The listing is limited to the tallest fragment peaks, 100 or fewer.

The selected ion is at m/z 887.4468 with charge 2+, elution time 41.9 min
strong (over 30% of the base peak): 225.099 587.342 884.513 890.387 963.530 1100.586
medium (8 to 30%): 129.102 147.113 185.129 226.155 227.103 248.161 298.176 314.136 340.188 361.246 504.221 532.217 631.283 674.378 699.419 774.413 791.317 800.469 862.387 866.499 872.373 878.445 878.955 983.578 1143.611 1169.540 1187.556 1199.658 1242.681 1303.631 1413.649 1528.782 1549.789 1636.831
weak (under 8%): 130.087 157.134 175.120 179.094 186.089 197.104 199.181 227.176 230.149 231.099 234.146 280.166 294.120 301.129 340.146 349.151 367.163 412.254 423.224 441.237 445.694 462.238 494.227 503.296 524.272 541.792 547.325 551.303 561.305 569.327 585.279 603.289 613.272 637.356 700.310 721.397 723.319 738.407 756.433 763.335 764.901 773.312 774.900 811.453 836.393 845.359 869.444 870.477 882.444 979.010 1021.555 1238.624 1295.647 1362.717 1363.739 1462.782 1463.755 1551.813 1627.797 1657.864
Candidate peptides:
* HSSGYVC(+57.02)VPLSPELTK	confident, 99%
Mods: carbamidomethylation on C7
Share of listed intensity explained: 62%
Cleavages seen: 12 of 15
Protein match: 3,4-dihydroxy-2-butanone 4-phosphate synthase (FUG_LOCUS693, A0A2H3FLK9)
Species: Gibberella zeae
Precursor neutral mass: 1772.879 Da
Stretches of unproven order: S3-Y5, P12-E13
Fragment ions: 129.102 = y1-H2O, 130.087 = y1-NH3, 147.113 = y1, 197.104 = a2, 225.099 = b2, 227.103 = internal-PE, 230.149 = y2-H2O, 248.161 = y2, 280.166 = internal-PLS-H2O, 294.120 = b3-H2O, 298.176 = internal-PLS, 314.136 = internal-SPE, 340.188 = internal-PEL, 361.246 = y3, 441.237 = internal-PELT, 445.694 = b8++, 494.227 = b9++, 504.221 = a5, 524.272 = internal-PLSPE, 532.217 = b5, 569.327 = y5-H2O, 585.279 = b11-H2O++, 587.342 = y5, 603.289 = a6, 613.272 = b6-H2O, 631.283 = b6, 637.356 = internal-PLSPEL, 674.378 = y6, 773.312 = b7-H2O, 791.317 = b7, 862.387 = a8, 866.499 = y8-H2O, 872.373 = b8-H2O, 878.445 = parent-H2O++, 884.513 = y8, 890.387 = b8, 983.578 = y9, 1143.611 = y10, 1169.540 = b11-H2O, 1187.556 = b11, 1242.681 = y11, 1413.649 = b13, 1549.789 = y14, 1627.797 = b15, 1636.831 = y15

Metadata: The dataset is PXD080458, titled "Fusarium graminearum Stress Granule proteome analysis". This one is from Fusarium graminearum. Sample details: extract: stress granule-enriched fraction. enzyme=trypsin. Which instrument? Q Exactive.